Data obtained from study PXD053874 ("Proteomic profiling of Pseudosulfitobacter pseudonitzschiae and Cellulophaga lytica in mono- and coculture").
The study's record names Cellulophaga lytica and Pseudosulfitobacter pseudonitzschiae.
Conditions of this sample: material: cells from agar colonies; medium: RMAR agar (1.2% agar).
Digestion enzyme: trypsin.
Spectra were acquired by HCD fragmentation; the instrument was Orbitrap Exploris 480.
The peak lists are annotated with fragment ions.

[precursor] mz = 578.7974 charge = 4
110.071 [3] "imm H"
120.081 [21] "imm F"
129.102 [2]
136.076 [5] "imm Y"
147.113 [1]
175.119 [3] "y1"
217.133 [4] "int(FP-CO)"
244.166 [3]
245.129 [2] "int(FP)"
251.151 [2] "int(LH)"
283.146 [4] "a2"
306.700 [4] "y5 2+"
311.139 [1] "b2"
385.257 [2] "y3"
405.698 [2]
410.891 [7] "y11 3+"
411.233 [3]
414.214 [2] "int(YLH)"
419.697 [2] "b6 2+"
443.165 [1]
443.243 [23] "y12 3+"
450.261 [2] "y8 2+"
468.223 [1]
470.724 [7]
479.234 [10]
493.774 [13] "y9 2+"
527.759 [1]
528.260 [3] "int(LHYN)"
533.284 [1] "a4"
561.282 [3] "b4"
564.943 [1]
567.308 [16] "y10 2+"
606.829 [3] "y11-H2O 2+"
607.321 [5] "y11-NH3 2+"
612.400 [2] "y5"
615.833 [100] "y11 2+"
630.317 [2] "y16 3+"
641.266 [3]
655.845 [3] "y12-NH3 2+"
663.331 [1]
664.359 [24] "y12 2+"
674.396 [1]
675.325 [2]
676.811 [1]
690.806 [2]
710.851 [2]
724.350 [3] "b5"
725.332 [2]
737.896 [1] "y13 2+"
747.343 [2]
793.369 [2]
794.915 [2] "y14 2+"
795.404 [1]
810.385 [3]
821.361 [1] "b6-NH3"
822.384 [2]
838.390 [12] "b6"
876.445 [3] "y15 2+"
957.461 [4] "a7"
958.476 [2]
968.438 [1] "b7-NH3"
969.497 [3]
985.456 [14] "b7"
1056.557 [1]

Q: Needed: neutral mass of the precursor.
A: The calculation (m/z − 1.00728) × 4 returns 2311.160 Da.

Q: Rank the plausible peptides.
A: FYLHYNFPPFSTGEARPLR
Estimated probability: 99%